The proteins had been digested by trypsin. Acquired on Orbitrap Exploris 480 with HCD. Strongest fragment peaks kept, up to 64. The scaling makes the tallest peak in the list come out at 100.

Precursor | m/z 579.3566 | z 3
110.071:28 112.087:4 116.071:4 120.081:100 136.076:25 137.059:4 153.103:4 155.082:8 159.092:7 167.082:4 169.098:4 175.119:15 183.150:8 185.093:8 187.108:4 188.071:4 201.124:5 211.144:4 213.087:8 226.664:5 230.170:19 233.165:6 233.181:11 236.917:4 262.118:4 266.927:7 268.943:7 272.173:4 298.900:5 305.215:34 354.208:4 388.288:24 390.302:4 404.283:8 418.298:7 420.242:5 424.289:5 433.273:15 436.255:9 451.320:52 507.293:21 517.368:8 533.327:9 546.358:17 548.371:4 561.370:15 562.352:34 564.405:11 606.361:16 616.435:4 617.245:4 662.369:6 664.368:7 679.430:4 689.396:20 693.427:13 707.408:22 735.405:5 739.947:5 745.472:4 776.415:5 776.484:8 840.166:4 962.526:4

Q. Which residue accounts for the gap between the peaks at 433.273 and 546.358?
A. The step is 113.085; leucine or isoleucine (L/I) has residue mass 113.084 and matches it.

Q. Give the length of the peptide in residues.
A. 10 residues long.

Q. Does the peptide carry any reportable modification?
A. Yep: a TMTpro tag on the N-terminus and a TMTpro tag on K10.

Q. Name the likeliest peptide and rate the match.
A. (+304.21)-QIFIGPPDIK(+304.21)
Confidence: confident, 99%

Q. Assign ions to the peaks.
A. y1 (451.320), y2 (564.405), y3 (679.430), y4 (776.484), b1 (433.273), b2 (546.358), b3 (693.427), immonium F (120.081), whole tag (305.215)

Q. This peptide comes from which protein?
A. Mitochondrial inner membrane m-AAA protease component AFG3L2 (AFG3L2, Q9Y4W6), residues 472 to 481.

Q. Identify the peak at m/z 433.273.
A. Peak at m/z 433.273, assigned b1: the first residue (Q), charge 1+.

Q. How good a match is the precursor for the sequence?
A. -2.9 ppm, based on a calculated m/z of 579.3583.

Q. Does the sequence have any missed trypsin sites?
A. No.